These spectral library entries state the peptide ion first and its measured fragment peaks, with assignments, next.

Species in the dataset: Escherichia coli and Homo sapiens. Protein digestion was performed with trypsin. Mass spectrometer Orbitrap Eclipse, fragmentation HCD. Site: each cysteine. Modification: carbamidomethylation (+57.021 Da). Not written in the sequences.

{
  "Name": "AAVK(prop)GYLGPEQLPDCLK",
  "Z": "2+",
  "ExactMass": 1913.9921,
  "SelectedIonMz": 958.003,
  "mz_values": [120.08,129.10,136.08,140.11,143.08,147.11,157.13,175.12,181.55,197.13,242.15,259.18,284.20,327.20,341.22,355.16,355.23,363.17,373.12,377.22,384.22,405.21,420.23,426.27,440.25,455.30,462.23,476.25,483.29,486.20,490.30,504.28,518.30,525.27,530.30,535.25,544.31,547.29,575.32,601.34,614.30,618.36,632.31,646.36,745.39,759.44,816.46,837.93,856.43,873.45,1099.54,1156.57,1185.55,1186.55,1269.65,1321.62,1322.62,1412.67,1413.68,1432.71,1433.72,1489.73,1526.76,1673.84],
  "intensity_values": [4,9,4,49,4,4,6,4,7,4,18,12,12,5,8,5,7,4,11,4,5,27,14,11,4,5,6,5,8,8,4,7,5,5,4,4,4,6,8,4,4,8,100,13,20,6,4,4,6,6,37,80,4,4,34,4,7,8,13,11,13,37,5,7],
  "label": ["","y1-H2O","immonium Y","","b2","y1","","","","","b3","","int. VK(prop)","","int. VK(prop)G","int. PEQ","int. AVK(prop)","","int. PDC","","","int. K(prop)GY","y3","b4","","a5","","","b5","int. LPDC","","int. VK(prop)GY","int. K(prop)GYL","","","y4","","","","","y5-H2O","a6","y5","b6","y6","b7","b8","","y7-NH3","y7","y9","y10","","","y11","","","","","y12","y12 13C","y13","",""]
}
Probability: 90%

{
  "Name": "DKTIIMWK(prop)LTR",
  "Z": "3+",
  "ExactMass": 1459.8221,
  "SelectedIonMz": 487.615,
  "mz_values": [104.05,110.07,120.08,129.10,130.07,136.08,140.11,147.11,157.13,159.09,169.13,170.06,175.12,181.55,187.09,187.14,199.18,209.09,215.14,226.12,228.13,244.13,244.17,259.14,260.20,270.22,276.17,283.14,287.19,290.13,327.17,328.22,341.22,345.18,357.21,371.21,371.72,374.24,380.23,389.25,430.27,440.25,445.75,458.26,476.22,502.25,543.35,553.33,556.35,571.29,571.34,573.37,589.30,639.35,661.33,672.46,684.37,702.38,759.45,774.41,888.46,890.49,903.45,905.49],
  "intensity_values": [19,6,9,16,15,8,36,7,5,62,4,7,26,9,7,9,4,5,12,9,15,10,15,6,12,6,37,4,8,8,7,8,5,9,9,7,12,6,15,94,5,14,4,28,4,5,12,11,4,5,27,96,6,7,4,5,7,15,100,4,5,28,4,9],
  "label": ["immonium M","","","","","","","","","immonium W","","","y1","","","int. TI-CO","","","int. TI","b2-H2O","","b2","","y2-NH3","","","y2","","y4++","","b3-H2O","int. TII","","b3","","int. WK(prop)","y5-NH3++","","y5++","y3","a4","b4-H2O","y6++","b4","","int. MWK(prop)","a5","b5-H2O","y4-NH3","","b5","y4","","","","","b6-H2O","b6","y5","","b7","y6","",""]
}
Probability: 90%